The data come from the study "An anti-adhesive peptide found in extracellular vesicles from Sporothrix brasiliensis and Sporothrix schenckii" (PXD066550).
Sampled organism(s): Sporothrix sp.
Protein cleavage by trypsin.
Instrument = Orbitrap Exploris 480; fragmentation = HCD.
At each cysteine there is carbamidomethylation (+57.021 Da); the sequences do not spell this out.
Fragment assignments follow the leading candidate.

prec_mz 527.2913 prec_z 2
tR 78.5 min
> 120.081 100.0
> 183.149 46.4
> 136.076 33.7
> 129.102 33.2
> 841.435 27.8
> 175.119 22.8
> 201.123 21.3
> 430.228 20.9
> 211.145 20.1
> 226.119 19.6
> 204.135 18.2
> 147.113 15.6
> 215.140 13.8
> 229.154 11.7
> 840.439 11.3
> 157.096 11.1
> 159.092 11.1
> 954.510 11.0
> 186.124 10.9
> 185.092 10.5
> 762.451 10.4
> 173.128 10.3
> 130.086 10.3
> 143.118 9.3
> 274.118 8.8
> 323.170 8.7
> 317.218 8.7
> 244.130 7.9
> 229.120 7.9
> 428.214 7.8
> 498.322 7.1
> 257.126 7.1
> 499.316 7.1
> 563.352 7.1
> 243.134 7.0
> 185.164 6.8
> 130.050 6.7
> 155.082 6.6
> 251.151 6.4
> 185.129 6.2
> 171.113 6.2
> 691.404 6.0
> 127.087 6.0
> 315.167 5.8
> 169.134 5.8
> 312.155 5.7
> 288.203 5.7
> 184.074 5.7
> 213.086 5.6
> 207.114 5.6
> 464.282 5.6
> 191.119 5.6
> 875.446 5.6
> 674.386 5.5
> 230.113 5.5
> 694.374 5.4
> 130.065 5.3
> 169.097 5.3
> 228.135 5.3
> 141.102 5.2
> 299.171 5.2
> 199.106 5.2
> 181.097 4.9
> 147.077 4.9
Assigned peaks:
120.081  Imm-F
129.102  y1-H2O
130.086  y1-NH3
147.113  y1
186.124  y2-H2O
204.135  y2
274.118  b3-H2O
299.171  int. AQV
317.218  y3
464.282  y4
563.352  y5
674.386  y6-NH3
691.404  y6
762.451  y7
Suggested sequence: GSFAQVFLGK (0.99)
Modifications: none
Chemical formula: C50H76N12O13
Calculated monoisotopic mass: 1052.5655 Da
Mass error: +2.4 ppm
Observed mass: 1052.568 Da